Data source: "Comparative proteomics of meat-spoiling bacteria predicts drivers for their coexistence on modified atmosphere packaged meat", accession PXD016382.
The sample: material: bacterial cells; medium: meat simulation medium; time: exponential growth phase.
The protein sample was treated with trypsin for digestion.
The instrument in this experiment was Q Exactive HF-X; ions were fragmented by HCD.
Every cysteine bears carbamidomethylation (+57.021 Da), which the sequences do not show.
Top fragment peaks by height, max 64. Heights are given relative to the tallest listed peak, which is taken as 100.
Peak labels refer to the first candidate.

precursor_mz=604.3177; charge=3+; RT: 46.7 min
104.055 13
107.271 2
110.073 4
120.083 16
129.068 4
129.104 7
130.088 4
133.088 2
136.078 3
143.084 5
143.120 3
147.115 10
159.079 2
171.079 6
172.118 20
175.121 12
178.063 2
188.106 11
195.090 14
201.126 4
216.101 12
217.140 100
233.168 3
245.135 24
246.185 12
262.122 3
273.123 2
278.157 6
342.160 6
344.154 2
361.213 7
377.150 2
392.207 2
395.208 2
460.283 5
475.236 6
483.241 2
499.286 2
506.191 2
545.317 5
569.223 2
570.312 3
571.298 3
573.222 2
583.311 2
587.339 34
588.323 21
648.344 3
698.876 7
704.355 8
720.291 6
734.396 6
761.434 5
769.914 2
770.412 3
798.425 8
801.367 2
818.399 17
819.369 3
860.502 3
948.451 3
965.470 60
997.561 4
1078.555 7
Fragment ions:
m/z 104.06: imm M
m/z 216.10: b2
m/z 188.11: a2
m/z 147.12: y1
m/z 798.43: y15^2
m/z 698.88: y12^2
m/z 129.10: y1-18
m/z 278.16: y2
m/z 734.40: y13^2
m/z 761.43: y6
m/z 997.56: y8
m/z 130.09: y1-17
m/z 110.07: imm H
m/z 860.50: y7
m/z 648.34: y5
m/z 770.41: y14^2+i
m/z 769.91: y14^2
m/z 273.12: b3
m/z 499.29: y8^2
Interpretation: NTGAAGENVHVILQEMK
Est. probability: 0.99
Modified residues: none
Theoretical neutral mass: 1809.9043 Da
Precursor error: +14.9 ppm
Share of listed intensity explained: 20%
Bonds covered: 10 of 16
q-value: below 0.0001
Precursor neutral mass: 1809.931 Da
Stretches of unproven order: N1-T2, G6-V9, L13-E15
Likely also present: MIFNDEVDVK (2+, m/z 605.30): b2 245.14, y2 246.19, y3 361.21, b3 392.21, y4 460.28, y6 704.36, y7 818.40, y8 965.47, y9 1078.56